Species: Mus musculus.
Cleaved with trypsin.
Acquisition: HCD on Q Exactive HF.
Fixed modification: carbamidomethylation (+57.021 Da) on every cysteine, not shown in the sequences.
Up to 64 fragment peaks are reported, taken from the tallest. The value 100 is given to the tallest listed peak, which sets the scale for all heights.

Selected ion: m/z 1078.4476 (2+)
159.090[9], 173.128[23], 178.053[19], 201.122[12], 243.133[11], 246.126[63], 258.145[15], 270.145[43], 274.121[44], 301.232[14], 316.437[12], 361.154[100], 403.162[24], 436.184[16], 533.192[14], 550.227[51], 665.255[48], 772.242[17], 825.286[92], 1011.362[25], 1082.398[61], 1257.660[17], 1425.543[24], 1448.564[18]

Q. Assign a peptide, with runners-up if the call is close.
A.
#1 SICLEQNTQAWCDNCEK | 99%

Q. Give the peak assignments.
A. 436.184 is y3 +CEK; 550.227 is y4 +N; 665.255 is y5 +D; 825.286 is y6 +C; 1011.362 is y7 +W; 1082.398 is y8 +A; 1425.543 is y11 +NTQ; 201.122 is b2 +SI; 361.154 is b3 +C; 258.145 is y2-18; 173.128 is a2; 243.133 is int LE; 246.126 is int IC-28; 274.121 is int IC; 403.162 is int CLE; 159.090 is immonium W

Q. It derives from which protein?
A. PAN2-PAN3 deadenylation complex catalytic subunit Pan2 (Pan2, Q8BGF7), residues 702 to 718.